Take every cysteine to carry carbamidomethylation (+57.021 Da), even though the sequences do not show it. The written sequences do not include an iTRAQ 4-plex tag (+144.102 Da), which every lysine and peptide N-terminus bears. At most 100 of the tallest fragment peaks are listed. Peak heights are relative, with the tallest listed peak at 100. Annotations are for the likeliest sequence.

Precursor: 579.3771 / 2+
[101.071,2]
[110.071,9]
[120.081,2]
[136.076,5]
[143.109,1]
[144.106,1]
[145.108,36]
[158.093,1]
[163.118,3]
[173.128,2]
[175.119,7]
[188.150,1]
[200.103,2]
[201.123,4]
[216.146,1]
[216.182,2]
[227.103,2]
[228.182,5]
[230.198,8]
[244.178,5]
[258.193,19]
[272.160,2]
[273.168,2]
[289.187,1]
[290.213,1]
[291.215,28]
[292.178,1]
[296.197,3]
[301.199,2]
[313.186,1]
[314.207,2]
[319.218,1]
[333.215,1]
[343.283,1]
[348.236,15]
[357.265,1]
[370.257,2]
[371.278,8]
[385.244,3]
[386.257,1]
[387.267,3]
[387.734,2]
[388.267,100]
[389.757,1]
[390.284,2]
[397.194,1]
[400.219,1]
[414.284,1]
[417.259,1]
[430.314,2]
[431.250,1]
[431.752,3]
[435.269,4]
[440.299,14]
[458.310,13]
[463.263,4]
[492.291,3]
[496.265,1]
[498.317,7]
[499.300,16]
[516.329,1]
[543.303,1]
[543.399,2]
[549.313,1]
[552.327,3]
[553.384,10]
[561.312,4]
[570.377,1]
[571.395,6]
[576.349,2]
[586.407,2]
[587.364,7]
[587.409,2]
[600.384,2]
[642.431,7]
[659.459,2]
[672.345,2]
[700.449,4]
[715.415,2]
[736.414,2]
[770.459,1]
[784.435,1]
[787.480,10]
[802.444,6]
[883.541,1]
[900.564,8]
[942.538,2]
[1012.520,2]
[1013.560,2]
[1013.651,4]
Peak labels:
y1+ +K	291.215
y2+ +P	388.267
y3+ +Q	516.329
y4+ +A	587.364
y5+ +L	700.449
y6+ +S	787.480
y7+ +I	900.564
b1+ +I	258.193
b2+ +I	371.278
b3+ +S	458.310
b4+ +L	571.395
b5+ +A	642.431
y2-H2O+	370.257
y3-H2O+	498.317
y3-NH3+	499.300
y6-NH3+	770.459
y7-NH3+	883.541
b3-H2O+	440.299
b4-H2O+	553.384
a1+	230.198
a2+	343.283
a3+	430.314
a4+	543.399
parent-H2O++	570.377
int IS-CO	173.128
int AQ	200.103
int IS	201.123
int SLA	272.160
int ISL-H2O	296.197
int LAQ	313.186
int ISL	314.207
int ISLA	385.244
int SLAQ	400.219
Imm-Q	101.071
cleaved tag	145.108
Top hit: IISLAQPK (near certain, 99%)
PTMs: only the fixed ones; Formula: C48[13C]6H96N12[15N]2O13; Calculated mass: 1156.7423 Da; Explained intensity: 70%; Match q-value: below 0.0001; Protein: Sperm microtubule associated protein 2 (Spmap2, Q9JMB1); Residues: 328-335; Species: Mus musculus

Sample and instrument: The sample was sourced from Mus musculus. Sample conditions: material: sperm; itraq mix: Cmtm4 knockout and wild type. Enzyme used for proteolysis: trypsin. Spectra were acquired on Q Exactive.